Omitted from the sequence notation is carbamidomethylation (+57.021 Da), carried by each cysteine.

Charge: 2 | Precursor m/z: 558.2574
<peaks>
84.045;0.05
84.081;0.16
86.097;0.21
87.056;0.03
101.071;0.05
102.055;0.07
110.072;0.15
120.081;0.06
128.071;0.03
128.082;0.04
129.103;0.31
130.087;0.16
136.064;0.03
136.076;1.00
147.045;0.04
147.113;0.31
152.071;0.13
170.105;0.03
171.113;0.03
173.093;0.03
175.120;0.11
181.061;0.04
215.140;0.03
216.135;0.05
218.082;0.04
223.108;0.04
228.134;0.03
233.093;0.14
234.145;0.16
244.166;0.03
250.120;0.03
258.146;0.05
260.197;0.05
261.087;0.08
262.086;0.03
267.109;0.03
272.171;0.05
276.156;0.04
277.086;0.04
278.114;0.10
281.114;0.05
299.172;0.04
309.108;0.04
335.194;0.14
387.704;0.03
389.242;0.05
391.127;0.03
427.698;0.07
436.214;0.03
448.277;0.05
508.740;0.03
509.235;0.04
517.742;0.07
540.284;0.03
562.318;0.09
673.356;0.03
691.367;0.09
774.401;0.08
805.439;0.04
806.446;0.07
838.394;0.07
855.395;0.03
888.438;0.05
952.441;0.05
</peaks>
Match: YNM[Oxidation]ENLTSK
Conf.: secure, 99%
Modified residues: oxidation on M3 | Chemical formula: C46H74N12O18S | Precursor error: +3.4 ppm | Share of listed intensity explained: 66% | Backbone bonds with an ion: 8 of 8 | Stretches of unproven order: none
Labelled peaks:
84.045  imm(E-H2O)
84.081  imm(K-NH3)
86.097  imm(L/I)
87.056  imm(N)
102.055  imm(E)
129.103  y1-H2O
130.087  y1-NH3
136.076  imm(Y)
147.113  y1
215.140  int. LT
216.135  y2-H2O
228.134  int. NL
234.145  y2
250.120  a2
261.087  b2-NH3
262.086  int. NM[Oxidation]
277.086  int. M[Oxidation]E
278.114  b2
335.194  y3
391.127  int. NM[Oxidation]E
448.277  y4
562.318  y5
673.356  y6-H2O
691.367  y6
774.401  y7-CH4SO
838.394  y7
888.438  y8-CH4SO
952.441  y8

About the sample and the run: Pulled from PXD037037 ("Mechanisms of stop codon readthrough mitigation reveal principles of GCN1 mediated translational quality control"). Species in the dataset: Caenorhabditis elegans and Homo sapiens. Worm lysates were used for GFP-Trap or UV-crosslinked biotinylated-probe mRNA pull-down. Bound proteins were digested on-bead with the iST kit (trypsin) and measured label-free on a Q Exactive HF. The peptides result from digestion with trypsin. Setup: Q Exactive HF, HCD.